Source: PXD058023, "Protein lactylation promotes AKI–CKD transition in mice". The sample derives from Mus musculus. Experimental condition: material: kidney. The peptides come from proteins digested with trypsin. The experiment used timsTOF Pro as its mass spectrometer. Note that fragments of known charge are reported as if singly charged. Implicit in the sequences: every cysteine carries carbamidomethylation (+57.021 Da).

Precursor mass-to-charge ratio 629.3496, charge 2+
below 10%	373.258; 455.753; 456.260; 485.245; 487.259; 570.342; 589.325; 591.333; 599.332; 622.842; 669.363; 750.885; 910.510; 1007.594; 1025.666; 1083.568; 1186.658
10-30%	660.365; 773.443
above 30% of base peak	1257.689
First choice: AYLHIASEVVR
Conf.: secure
Other possibilities: -
Modifications: none
Backbone bonds with an ion: 7 of 10
Annotated peaks: 1257.689 (precursor) | 773.443 (y7) | 660.365 (y6) | 910.510 (y8) | 1186.658 (y10) | 373.258 (y3) | 1083.568 (b10) | 485.245 (b4) | 455.753 (y8^2) | 589.325 (y5) | 669.363 (b6)